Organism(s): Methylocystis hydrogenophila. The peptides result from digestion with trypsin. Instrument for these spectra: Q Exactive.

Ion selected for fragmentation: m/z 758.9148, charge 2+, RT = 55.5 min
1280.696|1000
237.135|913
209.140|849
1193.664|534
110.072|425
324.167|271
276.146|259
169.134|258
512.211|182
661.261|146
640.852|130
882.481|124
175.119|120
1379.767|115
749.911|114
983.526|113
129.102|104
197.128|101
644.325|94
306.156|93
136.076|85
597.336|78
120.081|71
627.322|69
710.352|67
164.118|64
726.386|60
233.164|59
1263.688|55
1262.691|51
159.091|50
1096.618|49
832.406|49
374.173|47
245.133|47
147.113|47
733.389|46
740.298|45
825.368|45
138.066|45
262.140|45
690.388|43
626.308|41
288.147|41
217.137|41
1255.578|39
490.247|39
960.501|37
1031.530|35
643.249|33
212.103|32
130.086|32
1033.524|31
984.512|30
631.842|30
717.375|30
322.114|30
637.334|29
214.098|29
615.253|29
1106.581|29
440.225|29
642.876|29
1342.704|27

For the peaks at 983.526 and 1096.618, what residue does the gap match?
Taking the difference yields 113.092, in agreement with leucine or isoleucine (L/I), residue mass 113.084.

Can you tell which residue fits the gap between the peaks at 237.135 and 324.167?
The distance between the peaks is 87.032, which fits the residue mass of serine (S), 87.032.

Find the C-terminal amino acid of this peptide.
The residue is arginine (R).

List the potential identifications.
- HVSPLTGVVSHLDR 99%

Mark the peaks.
110.072 H immonium | 175.119 y1 | 209.140 a2 | 237.135 b2 | 306.156 b3-18 | 324.167 b3 | 597.336 y11(2+) | 627.322 y5 | 631.842 y12-18(2+) | 640.852 y12(2+) | 690.388 y13(2+) | 726.386 y6 | 749.911 parent-18(2+) | 882.481 y8 | 983.526 y9 | 1096.618 y10 | 1193.664 y11 | 1262.691 y12-18 | 1263.688 y12-18 13C | 1280.696 y12 | 1342.704 b13 | 1379.767 y13